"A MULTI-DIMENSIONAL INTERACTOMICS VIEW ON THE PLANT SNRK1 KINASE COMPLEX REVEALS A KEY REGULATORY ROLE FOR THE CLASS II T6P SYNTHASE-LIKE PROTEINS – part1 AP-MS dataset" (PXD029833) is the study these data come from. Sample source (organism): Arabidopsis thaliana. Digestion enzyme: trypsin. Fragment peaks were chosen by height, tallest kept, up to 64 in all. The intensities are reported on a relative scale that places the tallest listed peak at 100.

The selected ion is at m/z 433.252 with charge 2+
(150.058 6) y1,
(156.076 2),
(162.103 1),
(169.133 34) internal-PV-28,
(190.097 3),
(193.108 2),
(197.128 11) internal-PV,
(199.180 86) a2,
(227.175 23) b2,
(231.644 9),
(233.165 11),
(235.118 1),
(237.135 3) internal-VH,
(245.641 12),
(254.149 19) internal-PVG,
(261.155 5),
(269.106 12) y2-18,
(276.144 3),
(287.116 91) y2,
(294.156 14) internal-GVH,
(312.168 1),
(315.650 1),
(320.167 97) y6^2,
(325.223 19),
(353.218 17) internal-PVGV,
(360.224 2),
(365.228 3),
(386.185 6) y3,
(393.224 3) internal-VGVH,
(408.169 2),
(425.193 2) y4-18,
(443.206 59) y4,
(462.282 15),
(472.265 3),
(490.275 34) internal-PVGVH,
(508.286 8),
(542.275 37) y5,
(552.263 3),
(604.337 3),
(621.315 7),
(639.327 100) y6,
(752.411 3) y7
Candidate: ILPVGVHM - very high
Formula: C40H68N10O9S | Theoretical neutral mass: 864.4891 Da | Bond coverage: 7 of 7 | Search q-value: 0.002 | Measured neutral mass: 864.489 Da